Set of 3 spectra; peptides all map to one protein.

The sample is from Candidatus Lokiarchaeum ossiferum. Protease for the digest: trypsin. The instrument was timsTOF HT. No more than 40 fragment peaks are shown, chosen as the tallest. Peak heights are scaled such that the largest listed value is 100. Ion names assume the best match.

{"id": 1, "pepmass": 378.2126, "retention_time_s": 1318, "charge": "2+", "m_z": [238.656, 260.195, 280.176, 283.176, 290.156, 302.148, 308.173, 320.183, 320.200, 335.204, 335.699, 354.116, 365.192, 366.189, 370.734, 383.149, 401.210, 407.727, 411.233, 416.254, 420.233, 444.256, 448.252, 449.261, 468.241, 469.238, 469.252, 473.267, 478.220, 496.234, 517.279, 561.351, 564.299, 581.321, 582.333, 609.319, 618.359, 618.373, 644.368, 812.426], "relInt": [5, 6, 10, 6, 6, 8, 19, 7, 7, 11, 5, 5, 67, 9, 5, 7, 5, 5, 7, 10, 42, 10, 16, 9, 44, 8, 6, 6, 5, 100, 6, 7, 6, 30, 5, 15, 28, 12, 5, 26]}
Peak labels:
260.20	y2 +IK
448.25	y4 +GM
561.35	y5 +I
618.36	y6 +G
308.17	b3 +HGI
365.19	b4 +G
496.23	b5 +M
609.32	b6 +I
290.16	b3-H2O
478.22	b5-H2O
280.18	a3
468.24	a5
581.32	a6
Possible sequences:
  HGIGMIK 99%

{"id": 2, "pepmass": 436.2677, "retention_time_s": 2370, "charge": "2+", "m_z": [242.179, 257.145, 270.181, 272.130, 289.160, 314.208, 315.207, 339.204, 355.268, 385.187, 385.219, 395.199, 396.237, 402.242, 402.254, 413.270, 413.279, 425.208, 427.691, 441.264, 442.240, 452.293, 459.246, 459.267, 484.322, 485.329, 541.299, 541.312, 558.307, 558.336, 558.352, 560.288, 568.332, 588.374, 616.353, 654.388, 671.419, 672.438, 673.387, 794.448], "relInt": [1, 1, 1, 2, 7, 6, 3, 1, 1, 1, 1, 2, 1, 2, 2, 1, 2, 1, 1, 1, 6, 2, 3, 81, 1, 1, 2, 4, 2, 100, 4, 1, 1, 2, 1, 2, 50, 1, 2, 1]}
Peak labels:
289.16	y3 +GGR
402.24	y4 +L
459.27	y5 +G
558.34	y6 +V
671.42	y7 +I
314.21	b3 +SLI
413.28	b4 +V
385.22	y4-NH3
442.24	y5-NH3
541.31	y6-NH3
654.39	y7-NH3
452.29	b5-H2O
270.18	int(IVG)
Possible sequences:
  SLIVGLGGR 99%

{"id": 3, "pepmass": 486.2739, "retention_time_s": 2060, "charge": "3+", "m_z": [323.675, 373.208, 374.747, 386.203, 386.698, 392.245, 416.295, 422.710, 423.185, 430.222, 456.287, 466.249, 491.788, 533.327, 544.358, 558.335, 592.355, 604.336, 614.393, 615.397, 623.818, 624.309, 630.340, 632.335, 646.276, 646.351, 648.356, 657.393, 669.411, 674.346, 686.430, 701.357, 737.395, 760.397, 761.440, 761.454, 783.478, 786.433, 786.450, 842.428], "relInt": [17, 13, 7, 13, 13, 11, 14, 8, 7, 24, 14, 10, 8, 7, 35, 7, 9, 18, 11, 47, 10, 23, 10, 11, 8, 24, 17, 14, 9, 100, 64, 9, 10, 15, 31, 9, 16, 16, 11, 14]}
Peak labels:
416.30	y3 +LRK
544.36	y4 +Q
615.40	y5 +A
686.43	y6 +A
783.48	y7 +P
392.25	y7 2+
592.36	y10 2+ +RPF
430.22	b3 +SWR
674.35	b5 +PF
386.20	b6 2+ +P
842.43	b7 +A
669.41	y6-NH3
Possible sequences:
  SWRPFPAAQLRK 99%

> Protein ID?
Pyruvate synthase subunit PorA (NEF87_002874, A0ABY6HVV1).

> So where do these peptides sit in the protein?
HGIGMIK (294-300), SWRPFPAAQLRK (303-314), SLIVGLGGR (357-365).

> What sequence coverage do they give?
The coverage comes to 28 of 407 residues, or 7%.